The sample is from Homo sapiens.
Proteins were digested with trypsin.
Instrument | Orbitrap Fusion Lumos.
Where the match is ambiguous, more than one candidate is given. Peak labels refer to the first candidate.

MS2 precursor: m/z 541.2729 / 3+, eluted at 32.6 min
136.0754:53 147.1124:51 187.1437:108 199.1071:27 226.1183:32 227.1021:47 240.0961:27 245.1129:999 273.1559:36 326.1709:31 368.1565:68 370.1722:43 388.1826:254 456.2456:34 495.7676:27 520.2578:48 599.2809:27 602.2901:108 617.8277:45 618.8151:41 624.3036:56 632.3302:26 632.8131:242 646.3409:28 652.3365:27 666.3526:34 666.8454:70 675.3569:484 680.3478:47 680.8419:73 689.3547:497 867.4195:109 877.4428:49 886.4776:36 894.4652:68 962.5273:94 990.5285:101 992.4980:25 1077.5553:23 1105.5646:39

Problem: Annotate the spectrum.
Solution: 245.1129 y_2, 689.3547 b_13²⁺, 388.1826 b_4, 632.8131 b_12²⁺, 680.8419 b_13-NH3²⁺, 624.3036 b_12-NH3²⁺, 520.2578 b_9²⁺, 227.1021 y_2-H2O, 680.3478 b_13-H2O²⁺, 370.1722 b_4-H2O, 886.4776 y_8, 273.1559 b_3, 226.1183 internal-PAG, 599.2809 b_6, 652.3365 internal-PNHFR

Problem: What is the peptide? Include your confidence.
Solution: SGKDPNHFRPAGLPE - 99%

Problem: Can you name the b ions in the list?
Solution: b3, b4, b6, b9, b12 and b13.

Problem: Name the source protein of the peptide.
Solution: Serum amyloid A-1 protein (SAA1, P0DJI8), residues 106 to 120.